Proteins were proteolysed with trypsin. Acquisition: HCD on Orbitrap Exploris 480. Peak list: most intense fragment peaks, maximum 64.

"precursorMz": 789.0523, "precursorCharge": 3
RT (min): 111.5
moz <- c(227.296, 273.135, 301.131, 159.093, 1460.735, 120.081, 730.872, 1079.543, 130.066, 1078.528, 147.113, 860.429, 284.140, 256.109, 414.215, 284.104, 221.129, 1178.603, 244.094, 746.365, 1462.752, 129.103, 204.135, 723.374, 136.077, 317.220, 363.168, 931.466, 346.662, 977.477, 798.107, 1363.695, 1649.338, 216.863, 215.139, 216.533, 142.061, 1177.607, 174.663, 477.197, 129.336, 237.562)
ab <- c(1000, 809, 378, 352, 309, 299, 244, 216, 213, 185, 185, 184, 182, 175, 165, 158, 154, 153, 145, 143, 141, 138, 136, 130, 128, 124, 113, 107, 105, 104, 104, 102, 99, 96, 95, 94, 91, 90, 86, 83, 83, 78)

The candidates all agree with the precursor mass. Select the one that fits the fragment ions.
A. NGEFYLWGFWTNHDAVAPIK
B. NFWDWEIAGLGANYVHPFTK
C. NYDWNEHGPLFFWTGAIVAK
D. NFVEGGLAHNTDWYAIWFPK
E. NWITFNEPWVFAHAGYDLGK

Choice E (NWITFNEPWVFAHAGYDLGK). Looking at matched b and y ions, we get 1 for A, 1 for B, 2 for C, 1 for D and 13 for E.

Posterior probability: 0.99
Ions assigned: 273.135 = a2 | 301.131 = b2 | 159.093 = Imm-W | 1460.735 = y13 | 120.081 = Imm-F | 730.872 = y13^2 | 1078.528 = y10 | 147.113 = y1 | 860.429 = y8 | 284.140 = internal PW | 414.215 = b3 | 284.104 = b2-17 | 244.094 = internal NE | 129.103 = y1-18 | 204.135 = y2 | 723.374 = y7 | 136.077 = Imm-Y | 317.220 = y3 | 363.168 = internal TFN | 931.466 = y9 | 1363.695 = y12 | 215.139 = internal IT | 1177.607 = y11